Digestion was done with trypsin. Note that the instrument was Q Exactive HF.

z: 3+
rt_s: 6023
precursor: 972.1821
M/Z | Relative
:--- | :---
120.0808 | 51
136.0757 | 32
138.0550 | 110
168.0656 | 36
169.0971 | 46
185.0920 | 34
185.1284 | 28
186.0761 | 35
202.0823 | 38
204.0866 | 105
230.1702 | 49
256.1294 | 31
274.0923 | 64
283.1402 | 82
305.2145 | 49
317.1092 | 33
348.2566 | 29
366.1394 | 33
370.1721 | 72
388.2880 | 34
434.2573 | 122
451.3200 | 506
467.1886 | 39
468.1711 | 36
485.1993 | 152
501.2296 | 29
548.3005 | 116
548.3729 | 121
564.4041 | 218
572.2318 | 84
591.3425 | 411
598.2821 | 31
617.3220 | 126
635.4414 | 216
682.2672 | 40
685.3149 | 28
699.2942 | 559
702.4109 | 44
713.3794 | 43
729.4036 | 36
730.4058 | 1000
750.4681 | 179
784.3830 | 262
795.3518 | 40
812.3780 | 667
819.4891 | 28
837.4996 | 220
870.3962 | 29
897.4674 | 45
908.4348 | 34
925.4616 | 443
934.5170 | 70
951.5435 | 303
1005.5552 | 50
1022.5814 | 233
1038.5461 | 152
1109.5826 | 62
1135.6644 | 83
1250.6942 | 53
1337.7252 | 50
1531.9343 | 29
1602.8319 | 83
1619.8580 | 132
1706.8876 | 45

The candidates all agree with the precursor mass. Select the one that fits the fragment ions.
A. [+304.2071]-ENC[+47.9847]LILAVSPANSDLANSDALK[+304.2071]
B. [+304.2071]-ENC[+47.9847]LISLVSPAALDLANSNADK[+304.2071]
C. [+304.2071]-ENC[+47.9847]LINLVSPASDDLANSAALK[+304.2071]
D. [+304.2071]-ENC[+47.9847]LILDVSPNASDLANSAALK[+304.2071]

[+304.2071]-ENC[+47.9847]LILAVSPANSDLANSDALK[+304.2071], choice A.

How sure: 90%
Peak labels: 169.0971 = internal-PA, 185.0920 = internal-SP, 185.1284 = internal-LA, 202.0823 = internal-NS, 256.1294 = internal-SPA, 283.1402 = internal-PAN, 305.2145 = tag ion, 317.1092 = internal-NSD, 370.1721 = internal-SPAN, 434.2573 = b1, 451.3200 = y1, 485.1993 = internal-PANSD, 548.3005 = b2, 564.4041 = y2, 598.2821 = internal-PANSDL, 635.4414 = y3, 682.2672 = b3-17, 699.2942 = b3, 750.4681 = y4, 784.3830 = a4, 795.3518 = b4-17, 812.3780 = b4, 819.4891 = y5-18, 837.4996 = y5, 897.4674 = a5, 908.4348 = b5-17, 925.4616 = b5, 934.5170 = y6-17, 951.5435 = y6, 1005.5552 = y7-17, 1022.5814 = y7, 1038.5461 = b6, 1109.5826 = b7, 1135.6644 = y8, 1250.6942 = y9, 1337.7252 = y10, 1602.8319 = y13-17, 1619.8580 = y13, 1706.8876 = y14